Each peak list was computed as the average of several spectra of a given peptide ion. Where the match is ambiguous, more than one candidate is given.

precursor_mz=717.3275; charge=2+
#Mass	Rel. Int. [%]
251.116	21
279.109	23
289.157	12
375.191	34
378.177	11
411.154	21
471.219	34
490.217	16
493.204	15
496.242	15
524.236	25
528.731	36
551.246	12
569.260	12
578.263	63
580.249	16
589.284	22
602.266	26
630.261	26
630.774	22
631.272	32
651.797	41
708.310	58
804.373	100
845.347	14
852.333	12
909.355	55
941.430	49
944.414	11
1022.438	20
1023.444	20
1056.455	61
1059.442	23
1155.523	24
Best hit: MFVDHSQVDAER (prob. 0.99)
Modified residues: none; Chemical formula: C60H92N18O21S; Order not shown by the fragments: S6-Q7, A10-R12
What each peak is:
251.116 → a2
279.109 → b2
375.191 → y3
378.177 → b3
471.219 → y8^2+
490.217 → y4
493.204 → b4
528.731 → y9^2+
569.260 → y10-H2O^2+
578.263 → y10^2+
589.284 → y5
602.266 → a5
630.261 → b5
651.797 → y11^2+
708.310 → parent-H2O^2+
804.373 → y7
845.347 → b7
941.430 → y8
944.414 → b8
1056.455 → y9
1059.442 → b9
1155.523 → y10

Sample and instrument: The sample material stems from Zea mays. Fragmentation method: CID.